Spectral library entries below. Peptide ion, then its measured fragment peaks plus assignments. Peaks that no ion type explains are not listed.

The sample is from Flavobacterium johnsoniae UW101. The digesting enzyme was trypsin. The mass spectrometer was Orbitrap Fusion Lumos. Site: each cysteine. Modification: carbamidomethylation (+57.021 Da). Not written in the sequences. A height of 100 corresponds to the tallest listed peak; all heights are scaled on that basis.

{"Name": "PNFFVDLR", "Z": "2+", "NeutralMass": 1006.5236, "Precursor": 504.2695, "ions": [[120.080, 9, "immonium F"], [175.119, 13, "y1"], [184.108, 12, "a2"], [195.076, 4, "b2-NH3"], [212.103, 45, "b2"], [288.203, 100, "y2"], [359.171, 13, "b3"], [362.172, 3, "int. FVD"], [386.203, 4, "y3-NH3"], [403.230, 10, "y3"], [502.299, 16, "y4"], [649.367, 22, "y5"], [796.435, 43, "y6"], [893.455, 12, "y7-NH3"], [910.478, 51, "y7"]]}
Chance of being right: 99%

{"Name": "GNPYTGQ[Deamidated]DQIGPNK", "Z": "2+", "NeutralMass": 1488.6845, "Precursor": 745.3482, "ions": [[129.101, 8, "y1-H2O"], [136.075, 5, "immonium Y"], [147.112, 8, "y1"], [159.076, 4, "int. TG"], [172.071, 11, "b2"], [233.128, 66, "int. PY-CO"], [252.097, 7, "b3-NH3"], [261.123, 27, "int. PY"], [269.124, 10, "b3"], [358.208, 10, "y3"], [362.171, 18, "int. PYT"], [415.229, 40, "y4"], [516.207, 10, "b5-NH3"], [528.313, 11, "y5"], [639.348, 6, "y6-NH3"], [650.813, 26, "y12-H2O++"], [656.370, 6, "y6"], [659.817, 43, "y12++"], [736.836, 6, "parent-NH3++"], [771.395, 8, "y7"], [900.436, 9, "y8"], [957.462, 61, "y9"], [1058.510, 100, "y10"], [1204.550, 6, "y11-NH3"], [1221.570, 36, "y11"], [1318.632, 10, "y12"]]}
Chance of being right: 98%